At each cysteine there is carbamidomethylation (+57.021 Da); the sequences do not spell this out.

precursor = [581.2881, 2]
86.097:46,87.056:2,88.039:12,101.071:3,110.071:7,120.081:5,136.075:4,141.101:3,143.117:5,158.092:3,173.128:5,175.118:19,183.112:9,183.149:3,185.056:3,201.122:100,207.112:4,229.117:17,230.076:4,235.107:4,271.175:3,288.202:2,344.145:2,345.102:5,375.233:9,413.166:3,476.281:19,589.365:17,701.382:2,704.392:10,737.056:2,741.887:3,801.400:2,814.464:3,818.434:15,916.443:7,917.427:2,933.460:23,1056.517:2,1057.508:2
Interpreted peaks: 86.097 (imm L/I) | 87.056 (imm N) | 88.039 (a_1) | 158.092 (y_1-NH3) | 175.118 (y_1) | 201.122 (a_2) | 229.117 (b_2) | 230.076 (DN internal) | 271.175 (y_2-NH3) | 288.202 (y_2) | 344.145 (b_3) | 345.102 (DND internal) | 375.233 (y_3) | 476.281 (y_4) | 589.365 (y_5) | 704.392 (y_6) | 801.400 (y_7-NH3) | 818.434 (y_7) | 933.460 (y_8)
Proposed peptide: DLDNDLTSLR
Estimated confidence: 99%
Modified residues: none | Precursor mass error: -4.9 ppm | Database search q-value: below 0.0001 | Source protein: Antitoxin SocA-like Panacea domain-containing protein (NITMOv2_0917, A0A0K2G8Q2) | Protein positions: 66-75 | Organism: Nitrospira moscoviensis | Observed mass: 1160.562 Da | Residues the ladder does not order: D1-L2

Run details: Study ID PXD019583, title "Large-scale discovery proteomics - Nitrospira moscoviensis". Organism: Nitrospira moscoviensis. Digestion was done with trypsin. Spectrometer: Q Exactive.